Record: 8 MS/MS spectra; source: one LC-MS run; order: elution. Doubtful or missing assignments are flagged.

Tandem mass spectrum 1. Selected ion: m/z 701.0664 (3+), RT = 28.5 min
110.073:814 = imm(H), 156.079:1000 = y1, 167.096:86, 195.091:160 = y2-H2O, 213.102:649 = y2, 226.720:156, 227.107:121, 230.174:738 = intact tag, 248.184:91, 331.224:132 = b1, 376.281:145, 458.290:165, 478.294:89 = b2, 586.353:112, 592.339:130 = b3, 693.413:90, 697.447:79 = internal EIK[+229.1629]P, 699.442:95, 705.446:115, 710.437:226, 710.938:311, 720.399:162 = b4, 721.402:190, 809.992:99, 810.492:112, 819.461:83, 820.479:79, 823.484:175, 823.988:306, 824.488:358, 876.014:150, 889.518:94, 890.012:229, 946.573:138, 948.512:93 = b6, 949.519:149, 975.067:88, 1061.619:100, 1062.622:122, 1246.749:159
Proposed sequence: [+229.1629]-TFNQVEIK[+229.1629]PEMIGH (firm)
Matched intensity: 48%
Termini: one end was not made by the enzyme

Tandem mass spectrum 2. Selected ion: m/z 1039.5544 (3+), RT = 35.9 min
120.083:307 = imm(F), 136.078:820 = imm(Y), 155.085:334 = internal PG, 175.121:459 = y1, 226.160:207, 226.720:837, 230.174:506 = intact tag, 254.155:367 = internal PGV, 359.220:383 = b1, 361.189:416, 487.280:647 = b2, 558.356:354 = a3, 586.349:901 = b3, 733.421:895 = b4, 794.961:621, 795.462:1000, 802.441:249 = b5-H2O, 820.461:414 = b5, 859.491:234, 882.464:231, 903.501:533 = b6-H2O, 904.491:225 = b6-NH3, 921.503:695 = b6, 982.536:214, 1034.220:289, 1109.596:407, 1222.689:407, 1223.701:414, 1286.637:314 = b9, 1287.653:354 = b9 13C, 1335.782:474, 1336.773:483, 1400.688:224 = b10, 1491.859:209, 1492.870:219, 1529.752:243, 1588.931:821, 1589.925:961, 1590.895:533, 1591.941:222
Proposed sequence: [+229.1629]-EQVFSTYSDNQPGVLIQVYEGERAR as its M+2 isotope (good)
Matched intensity: 49%

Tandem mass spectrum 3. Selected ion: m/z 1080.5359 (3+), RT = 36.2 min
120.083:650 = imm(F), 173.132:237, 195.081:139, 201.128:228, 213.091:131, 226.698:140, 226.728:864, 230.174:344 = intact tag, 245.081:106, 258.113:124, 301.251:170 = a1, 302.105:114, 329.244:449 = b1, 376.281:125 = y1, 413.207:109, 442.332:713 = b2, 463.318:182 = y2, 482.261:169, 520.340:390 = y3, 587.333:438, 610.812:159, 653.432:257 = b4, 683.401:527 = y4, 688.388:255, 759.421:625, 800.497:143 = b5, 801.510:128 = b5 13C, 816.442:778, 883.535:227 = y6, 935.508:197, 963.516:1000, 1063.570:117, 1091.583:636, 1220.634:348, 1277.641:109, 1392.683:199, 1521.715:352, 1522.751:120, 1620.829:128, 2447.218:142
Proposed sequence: [+229.1629]-VIPNFM[+15.9949]C[+57.0215]QGGDFTAGN[+0.9840]GTGGESIYGSK[+229.1629] (fair); [+229.1629]-VIPNFM[+15.9949]C[+57.0215]QGGDFTAGNGTGGESIYGSK[+229.1629] as its M+1 isotope (speculative)
A deamidated peptide is hard to tell from a heavier isotope of the unmodified one.
Protein match: Peptidyl-prolyl cis-trans isomerase CYP18-3 (CYP18-3, P34790)
Residues: 63-89

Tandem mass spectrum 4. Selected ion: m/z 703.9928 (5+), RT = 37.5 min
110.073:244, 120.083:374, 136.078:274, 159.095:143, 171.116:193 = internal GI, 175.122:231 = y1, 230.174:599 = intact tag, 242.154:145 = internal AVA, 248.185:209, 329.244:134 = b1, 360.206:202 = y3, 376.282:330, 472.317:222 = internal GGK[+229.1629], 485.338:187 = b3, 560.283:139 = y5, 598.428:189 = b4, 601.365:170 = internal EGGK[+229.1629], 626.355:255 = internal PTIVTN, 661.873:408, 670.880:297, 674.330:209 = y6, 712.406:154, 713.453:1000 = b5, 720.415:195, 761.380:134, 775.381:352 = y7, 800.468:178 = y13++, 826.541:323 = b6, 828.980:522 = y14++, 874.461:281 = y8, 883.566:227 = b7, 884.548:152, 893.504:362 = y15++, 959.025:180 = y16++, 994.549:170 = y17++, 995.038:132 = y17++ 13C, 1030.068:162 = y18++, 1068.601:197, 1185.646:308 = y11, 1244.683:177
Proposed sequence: [+229.1629]-VVGIDLGTTN[+0.9840]SAVAAMEGGK[+229.1629]PTIVTNAEGQR (tentative); [+229.1629]-VVGIDLGTTNSAVAAMEGGK[+229.1629]PTIVTNAEGQR as its M+1 isotope (speculative)
A deamidated peptide is hard to tell from a heavier isotope of the unmodified one.

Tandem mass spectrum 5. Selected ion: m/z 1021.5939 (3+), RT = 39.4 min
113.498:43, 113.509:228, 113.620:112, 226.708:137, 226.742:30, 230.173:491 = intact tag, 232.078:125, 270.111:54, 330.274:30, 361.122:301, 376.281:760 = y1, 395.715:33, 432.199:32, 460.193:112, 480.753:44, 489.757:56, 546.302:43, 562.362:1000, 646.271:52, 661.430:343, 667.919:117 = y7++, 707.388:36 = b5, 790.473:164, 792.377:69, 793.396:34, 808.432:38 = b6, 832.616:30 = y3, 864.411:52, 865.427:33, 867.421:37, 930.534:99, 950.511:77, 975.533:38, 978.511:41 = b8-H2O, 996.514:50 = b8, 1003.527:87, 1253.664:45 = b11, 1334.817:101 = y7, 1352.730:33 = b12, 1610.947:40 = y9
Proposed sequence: [+229.1629]-SSTTTTSTLSGVVFEPFEEVK[+229.1629]K[+229.1629] as its M+1 isotope (good)
Matched intensity: 34%
Protein match: Ferritin-3, chloroplastic (FER3, Q9LYN2)
Residues: 52-73

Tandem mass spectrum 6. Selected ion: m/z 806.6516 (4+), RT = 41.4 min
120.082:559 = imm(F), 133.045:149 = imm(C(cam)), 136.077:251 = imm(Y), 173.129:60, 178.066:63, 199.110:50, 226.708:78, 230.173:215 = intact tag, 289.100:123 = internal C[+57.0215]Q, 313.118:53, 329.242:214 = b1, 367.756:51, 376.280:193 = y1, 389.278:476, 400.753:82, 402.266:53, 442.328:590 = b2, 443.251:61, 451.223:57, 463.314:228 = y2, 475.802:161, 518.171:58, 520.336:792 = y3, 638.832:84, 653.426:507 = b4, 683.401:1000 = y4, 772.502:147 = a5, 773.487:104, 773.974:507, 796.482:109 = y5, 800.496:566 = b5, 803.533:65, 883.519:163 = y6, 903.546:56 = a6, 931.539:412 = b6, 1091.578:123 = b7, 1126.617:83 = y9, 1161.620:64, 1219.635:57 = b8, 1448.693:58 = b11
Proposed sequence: [+229.1629]-VIPNFMC[+57.0215]QGGDFTAGN[+0.9840]GTGGESIYGSK[+229.1629] (good)
Matched intensity: 76%
Protein match: Peptidyl-prolyl cis-trans isomerase CYP18-3 (CYP18-3, P34790)
Residues: 63-89

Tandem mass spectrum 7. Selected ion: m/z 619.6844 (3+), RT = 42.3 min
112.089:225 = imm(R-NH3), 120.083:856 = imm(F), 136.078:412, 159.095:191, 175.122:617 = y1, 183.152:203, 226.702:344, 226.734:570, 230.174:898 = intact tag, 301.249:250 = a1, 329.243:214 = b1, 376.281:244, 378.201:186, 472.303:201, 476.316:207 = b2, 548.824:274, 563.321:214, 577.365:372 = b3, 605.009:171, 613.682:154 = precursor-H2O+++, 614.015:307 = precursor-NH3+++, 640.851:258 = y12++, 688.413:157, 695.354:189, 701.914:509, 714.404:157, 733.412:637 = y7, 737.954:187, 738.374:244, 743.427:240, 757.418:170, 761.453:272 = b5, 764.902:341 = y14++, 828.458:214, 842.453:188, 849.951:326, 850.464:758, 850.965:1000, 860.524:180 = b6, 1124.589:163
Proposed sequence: [+229.1629]-VFTPSVIEPSFGIGR with a sodium ion in place of a proton (+21.982 Da); the site is not settled (good)

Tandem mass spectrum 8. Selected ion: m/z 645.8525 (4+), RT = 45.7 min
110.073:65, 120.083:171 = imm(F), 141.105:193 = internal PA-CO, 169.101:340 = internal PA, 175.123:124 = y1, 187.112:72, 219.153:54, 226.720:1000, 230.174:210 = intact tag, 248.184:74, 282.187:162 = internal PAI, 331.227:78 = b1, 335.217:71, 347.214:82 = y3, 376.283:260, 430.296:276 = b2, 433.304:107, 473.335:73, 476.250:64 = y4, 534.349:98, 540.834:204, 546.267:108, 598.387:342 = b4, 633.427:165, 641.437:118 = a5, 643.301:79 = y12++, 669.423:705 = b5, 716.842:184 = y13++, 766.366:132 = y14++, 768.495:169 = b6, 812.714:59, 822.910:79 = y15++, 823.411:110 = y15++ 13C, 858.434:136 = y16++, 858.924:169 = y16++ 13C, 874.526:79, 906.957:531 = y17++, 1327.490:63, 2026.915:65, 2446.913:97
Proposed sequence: [+229.1629]-TVPAAVPAIVFLSGGQSEEEATR + a sodium ion in place of a proton (+21.982 Da) (site open) (good)

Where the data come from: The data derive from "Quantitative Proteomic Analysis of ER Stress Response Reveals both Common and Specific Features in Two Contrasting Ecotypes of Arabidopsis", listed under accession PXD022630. Sample source (organism): Arabidopsis thaliana. The study compares the proteome response to endoplasmic reticulum stress, induced by tunicamycin, in seedlings of two Arabidopsis ecotypes (Col and Ler) differing in stress sensitivity, with a bzip28 bzip60 double mutant in the Col background as a further control. Untreated and treated seedlings were analysed in three biological replicates using TMT isobaric labelling, so each run holds a mix of conditions. Whole 9-day-old seedlings treated 12 h with 5 µg/mL tunicamycin or untreated; urea lysis, TCA precipitation, trypsin digestion, TMT labelling, high-pH reverse-phase fractionation, nanoLC-MS/MS on Q Exactive Plus. Conditions of this sample: material: whole seedlings. Proteolysis was carried out with trypsin. Frag. method: HCD.